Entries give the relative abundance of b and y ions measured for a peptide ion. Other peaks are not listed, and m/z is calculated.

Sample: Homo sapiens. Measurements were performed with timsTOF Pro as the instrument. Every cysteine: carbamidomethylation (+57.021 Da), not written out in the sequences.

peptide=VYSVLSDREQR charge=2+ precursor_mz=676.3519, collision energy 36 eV
303.178 : 100 <y2>
350.171 : 71 <b3>
449.239 : 19 <b4>
562.324 : 17 <b5>
588.321 : 62 <y4>
703.348 : 66 <y5>
764.383 : 76 <b7>
790.380 : 19 <y6>
903.464 : 48 <y7>
1049.526 : 76 <b9>
1177.585 : 72 <b10>

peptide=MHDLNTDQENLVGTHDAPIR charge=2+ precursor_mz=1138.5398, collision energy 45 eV
384.134 : 14 <b3>
385.256 : 91 <y3>
456.293 : 50 <y4>
571.320 : 50 <y5>
611.261 : 15 <b5>
708.379 : 86 <y6>
712.308 : 84 <b6>
827.335 : 100 <b7>
866.448 : 88 <y8>
965.516 : 14 <y9>
1078.600 : 61 <y10>
1084.436 : 14 <b9>
1192.643 : 50 <y11>
1410.632 : 49 <b12>
1449.745 : 14 <y13>

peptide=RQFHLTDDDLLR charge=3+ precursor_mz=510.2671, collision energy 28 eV
285.151 : 38 <b4 2+>
285.167 : 16 <b2>
288.203 : 14 <y2>
341.693 : 14 <b5 2+>
392.217 : 31 <b6 2+>
401.287 : 30 <y3>
432.235 : 76 <b3>
449.730 : 11 <b7 2+>
507.244 : 3 <b8 2+>
516.314 : 12 <y4>
564.757 : 43 <b9 2+>
569.294 : 100 <b4>
631.341 : 21 <y5>
682.378 : 6 <b5>
746.368 : 59 <y6>
847.416 : 52 <y7>
898.453 : 7 <b7>
960.500 : 10 <y8>

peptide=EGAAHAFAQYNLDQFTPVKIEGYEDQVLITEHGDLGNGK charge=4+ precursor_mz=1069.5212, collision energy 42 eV
375.199 : 26 <y4>
466.204 : 37 <b5>
488.283 : 42 <y5>
514.244 : 60 <y10 2+>
537.242 : 49 <b6>
627.328 : 27 <y12 2+>
637.302 : 40 <b12 2+>
660.331 : 23 <y7>
755.347 : 31 <b8>
797.390 : 10 <y8>
832.379 : 50 <b15 2+>
883.406 : 56 <b9>
1027.480 : 22 <y10>
1045.010 : 36 <b19 2+>
1046.469 : 10 <b10>
1094.032 : 26 <y20 2+>
1101.553 : 10 <b20 2+>
1140.564 : 100 <y11>
1160.512 : 10 <b11>
1194.585 : 19 <b22 2+>
1380.198 : 50 <y25 2+>

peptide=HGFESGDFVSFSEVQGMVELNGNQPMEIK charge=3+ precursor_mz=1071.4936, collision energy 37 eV
260.197 : 31 <y2>
342.156 : 5 <b3>
389.239 : 23 <y3>
471.199 : 25 <b4>
488.712 : 21 <b9 2+>
520.280 : 13 <y4>
558.231 : 34 <b5>
572.295 : 17 <y10 2+>
615.252 : 12 <b6>
617.333 : 100 <y5>
636.816 : 10 <y11 2+>
649.278 : 12 <b12 2+>
713.799 : 19 <b13 2+>
730.279 : 29 <b7>
745.391 : 35 <y6>
751.871 : 5 <y13 2+>
763.333 : 27 <b14 2+>
780.381 : 47 <y14 2+>
827.363 : 30 <b15 2+>
855.873 : 11 <b16 2+>
859.434 : 39 <y7>
877.348 : 16 <b8>
916.456 : 6 <y8>
921.394 : 12 <b17 2+>
970.928 : 31 <b18 2+>
976.416 : 12 <b9>
1030.499 : 20 <y9>
1035.449 : 48 <b19 2+>
1063.448 : 19 <b10>
1075.516 : 23 <y19 2+>
1091.991 : 6 <b20 2+>
1119.032 : 21 <y20 2+>
1143.583 : 24 <y10>
1149.013 : 24 <b21 2+>
1177.523 : 28 <b22 2+>
1210.516 : 48 <b11>
1234.545 : 38 <b23 2+>
1272.625 : 24 <y11>
1297.548 : 5 <b12>
1298.574 : 29 <b24 2+>
1299.614 : 6 <y23 2+>
1371.694 : 19 <y12>
1426.591 : 35 <b13>
1525.659 : 29 <b14>
1653.718 : 17 <b15>

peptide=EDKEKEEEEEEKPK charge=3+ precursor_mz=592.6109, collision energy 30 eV
372.261 : 54 <y3>
380.180 : 57 <b6 2+>
501.303 : 14 <y4>
573.743 : 51 <b9 2+>
630.346 : 51 <y5>
637.809 : 72 <y10 2+>
638.265 : 100 <b10 2+>
759.388 : 59 <y6>
766.378 : 31 <y12 2+>

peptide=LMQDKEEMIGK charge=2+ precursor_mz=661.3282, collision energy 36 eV
204.134 : 65 <y2>
245.132 : 73 <b2>
317.218 : 42 <y3>
373.190 : 47 <b3>
448.259 : 56 <y4>
488.217 : 35 <b4>
577.301 : 62 <y5>
616.312 : 49 <b5>
706.344 : 85 <y6>
745.355 : 100 <b6>
834.439 : 67 <y7>
874.398 : 62 <b7>
949.466 : 63 <y8>
1005.438 : 53 <b8>
1077.525 : 30 <y9>
1118.522 : 57 <b9>
1208.565 : 25 <y10>

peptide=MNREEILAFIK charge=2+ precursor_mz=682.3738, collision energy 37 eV
260.197 : 18 <y2>
402.192 : 22 <b3>
407.265 : 62 <y3>
478.302 : 57 <y4>
531.234 : 39 <b4>
591.386 : 16 <y5>
660.277 : 53 <b5>
704.471 : 31 <y6>
773.361 : 51 <b6>
833.513 : 48 <y7>
886.445 : 84 <b7>
957.482 : 100 <b8>
962.556 : 38 <y8>
1104.551 : 54 <b9>
1217.635 : 26 <b10>

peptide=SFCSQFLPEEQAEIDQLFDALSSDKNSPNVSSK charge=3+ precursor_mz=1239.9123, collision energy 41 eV
235.108 : 75 <b2>
321.177 : 25 <y3>
395.138 : 63 <b3>
482.170 : 42 <b4>
610.229 : 100 <b5>
625.305 : 51 <y12 2+>
631.341 : 12 <y6>
757.297 : 47 <b6>
870.381 : 50 <b7>
967.434 : 46 <b8>
968.984 : 48 <y18 2+>
1026.498 : 63 <y19 2+>
1147.561 : 62 <y21 2+>
1162.570 : 52 <y11>
1225.519 : 29 <b10>
1249.602 : 35 <y12>
1311.630 : 50 <y24 2+>
1424.678 : 52 <y26 2+>
1481.220 : 30 <y27 2+>
1554.754 : 10 <y28 2+>

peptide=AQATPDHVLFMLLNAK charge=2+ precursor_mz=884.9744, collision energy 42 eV
218.150 : 7 <y2>
271.140 : 73 <b3>
332.193 : 100 <y3>
372.188 : 28 <b4>
445.277 : 41 <y4>
558.361 : 20 <y5>
584.267 : 15 <b6>
689.401 : 15 <y6>
721.326 : 69 <b7>
820.395 : 7 <b8>
836.470 : 32 <y7>
933.479 : 17 <b9>
949.554 : 17 <y8>
1048.622 : 7 <y9>
1080.547 : 7 <b10>
1185.681 : 16 <y10>
1211.588 : 16 <b11>
1324.672 : 27 <b12>
1397.761 : 34 <y12>
1437.756 : 7 <b13>

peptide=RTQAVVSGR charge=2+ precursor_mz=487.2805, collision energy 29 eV
418.241 : 57 <y4>
457.252 : 100 <b4>
517.309 : 57 <y5>
556.320 : 98 <b5>
588.346 : 98 <y6>
655.389 : 43 <b6>
716.405 : 78 <y7>
742.421 : 100 <b7>
799.442 : 46 <b8>
817.453 : 100 <y8>

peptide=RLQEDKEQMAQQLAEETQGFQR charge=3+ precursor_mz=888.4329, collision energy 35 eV
303.178 : 50 <y2>
398.251 : 11 <b3>
450.233 : 100 <b7 2+>
450.246 : 45 <y3>
507.267 : 63 <y4>
514.262 : 38 <b8 2+>
527.294 : 42 <b4>
579.782 : 71 <b9 2+>
615.301 : 69 <b10 2+>
635.326 : 39 <y5>
642.321 : 42 <b5>
679.330 : 38 <b11 2+>
717.852 : 83 <y12 2+>
736.374 : 24 <y6>
743.359 : 80 <b12 2+>
770.416 : 11 <b6>
799.901 : 29 <b13 2+>
818.891 : 20 <y14 2+>
835.420 : 93 <b14 2+>
865.416 : 10 <y7>
882.920 : 60 <y15 2+>
899.941 : 27 <b15 2+>
964.463 : 12 <b16 2+>
994.459 : 53 <y8>
1011.489 : 21 <y17 2+>
1014.986 : 70 <b17 2+>
1027.517 : 37 <b8>
1065.496 : 34 <y9>
1079.016 : 23 <b18 2+>
1181.061 : 23 <b20 2+>
1229.594 : 20 <b10>
1306.639 : 10 <y11>

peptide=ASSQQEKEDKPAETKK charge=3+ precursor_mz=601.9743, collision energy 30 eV
374.167 : 9 <b4>
376.255 : 10 <y3>
401.245 : 75 <y7 2+>
458.759 : 60 <y8 2+>
502.220 : 35 <b9 2+>
502.226 : 55 <b5>
576.335 : 41 <y5>
587.327 : 100 <y10 2+>
614.794 : 57 <b11 2+>
650.312 : 37 <b12 2+>
673.388 : 64 <y6>
714.834 : 20 <b13 2+>
715.878 : 66 <y12 2+>
759.363 : 50 <b7>
801.483 : 21 <y7>
823.423 : 91 <y14 2+>
829.405 : 97 <b15 2+>
866.939 : 22 <y15 2+>
1003.433 : 54 <b9>
1045.552 : 25 <y9>